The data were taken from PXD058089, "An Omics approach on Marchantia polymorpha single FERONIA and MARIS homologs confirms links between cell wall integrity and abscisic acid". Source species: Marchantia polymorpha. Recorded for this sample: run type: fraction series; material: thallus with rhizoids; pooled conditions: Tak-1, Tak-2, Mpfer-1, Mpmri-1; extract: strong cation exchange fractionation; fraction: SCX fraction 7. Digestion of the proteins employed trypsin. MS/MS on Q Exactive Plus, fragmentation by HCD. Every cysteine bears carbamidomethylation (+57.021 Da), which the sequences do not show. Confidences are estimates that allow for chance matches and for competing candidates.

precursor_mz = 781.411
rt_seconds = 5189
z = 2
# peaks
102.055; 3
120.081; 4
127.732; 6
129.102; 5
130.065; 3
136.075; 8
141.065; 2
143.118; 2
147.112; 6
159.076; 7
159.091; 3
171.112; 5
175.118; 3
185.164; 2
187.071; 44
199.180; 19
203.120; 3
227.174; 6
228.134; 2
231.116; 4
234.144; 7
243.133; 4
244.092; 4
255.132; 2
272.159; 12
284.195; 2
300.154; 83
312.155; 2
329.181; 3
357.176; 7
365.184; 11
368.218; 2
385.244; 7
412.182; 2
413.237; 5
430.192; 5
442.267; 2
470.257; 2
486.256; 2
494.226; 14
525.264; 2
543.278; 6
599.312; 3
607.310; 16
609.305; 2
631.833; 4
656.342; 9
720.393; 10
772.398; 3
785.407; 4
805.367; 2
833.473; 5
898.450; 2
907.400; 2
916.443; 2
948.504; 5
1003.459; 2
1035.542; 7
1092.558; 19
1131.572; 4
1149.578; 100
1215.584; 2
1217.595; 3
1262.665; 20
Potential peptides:
#1 GELIGGSDIILEMSK	99%
Monoisotopic mass: 1560.8069 Da
Backbone bonds with an ion: 13 of 14
Protein match: Thioredoxin domain-containing protein (AXG93_17s1020, A0A176VHX6)
Protein positions: 234-248
Species: Marchantia polymorpha
Precursor neutral mass: 1560.807 Da
Annotation:
imm(E): 102.055
y1-18: 129.102
int(IG-28): 143.118
y1: 147.112
a2: 159.076
int(IG): 171.112
b2: 187.071
int(LI-28): 199.180
int(LI): 227.174
int(IGG): 228.134
y2: 234.144
int(EL): 243.133
a3: 272.159
int(LIG): 284.195
b3: 300.154
y3: 365.184
a4: 385.244
b4: 413.237
a5: 442.267
b5: 470.257
y4: 494.226
y5: 607.310
y12(2+): 631.833
y6: 720.393
precursor-18(2+): 772.398
y7: 833.473
y8: 948.504
y9: 1035.542
y10: 1092.558
y11-18: 1131.572
y11: 1149.578
y12: 1262.665